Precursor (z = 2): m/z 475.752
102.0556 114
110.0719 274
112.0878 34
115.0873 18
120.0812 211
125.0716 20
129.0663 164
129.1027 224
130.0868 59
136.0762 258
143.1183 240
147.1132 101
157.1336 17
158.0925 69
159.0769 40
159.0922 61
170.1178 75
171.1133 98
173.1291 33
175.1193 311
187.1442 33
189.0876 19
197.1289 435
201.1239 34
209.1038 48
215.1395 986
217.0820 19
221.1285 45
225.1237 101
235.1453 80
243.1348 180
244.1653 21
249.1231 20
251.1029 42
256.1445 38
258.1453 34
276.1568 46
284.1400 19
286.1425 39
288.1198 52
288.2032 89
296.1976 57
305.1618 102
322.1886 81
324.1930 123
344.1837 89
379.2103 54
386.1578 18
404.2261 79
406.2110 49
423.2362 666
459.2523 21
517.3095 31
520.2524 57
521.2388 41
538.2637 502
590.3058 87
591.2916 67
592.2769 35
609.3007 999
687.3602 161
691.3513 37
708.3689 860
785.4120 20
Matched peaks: y1 = 175.1193 | y2 = 322.1886 | y3 = 423.2362 | y4 = 538.2637 | y5 = 609.3007 | y6 = 708.3689 | b2 = 243.1348 | y1-NH3 = 158.0925 | y2-NH3 = 305.1618 | y3-NH3 = 406.2110 | y4-H2O = 520.2524 | y4-NH3 = 521.2388 | y5-H2O = 591.2916 | y5-NH3 = 592.2769 | b2-H2O = 225.1237 | b3-H2O = 324.1930 | a1 = 102.0556 | a2 = 215.1395 | VA-CO internal = 143.1183 | VA internal = 171.1133 | DT-CO internal = 189.0876 | DT internal = 217.0820 | TF-CO internal = 221.1285 | TF internal = 249.1231 | VAD internal = 286.1425 | ADT internal = 288.1198 | imm(R-NH3) = 112.0878 | imm(F) = 120.0812
Candidate: EIVADTFR (99%)
Elemental formula: C42H67N11O14; Bonds covered: 6 of 7; Source protein: Putative hydrolase DDAH2 (DDAH2, O95865); Residues: 150-157; Protein's organism: Homo sapiens; Cleavage: one end was not made by the enzyme

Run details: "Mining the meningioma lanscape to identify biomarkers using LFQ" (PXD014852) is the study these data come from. The origin of the sample is Homo sapiens. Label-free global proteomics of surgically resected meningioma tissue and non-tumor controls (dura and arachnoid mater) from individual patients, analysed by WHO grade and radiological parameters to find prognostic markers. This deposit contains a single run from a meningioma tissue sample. Sample details: material: brain tumor tissue; clinical group: meningioma. Digestion protease: trypsin. Fragmentation by HCD; spectra measured on Q Exactive.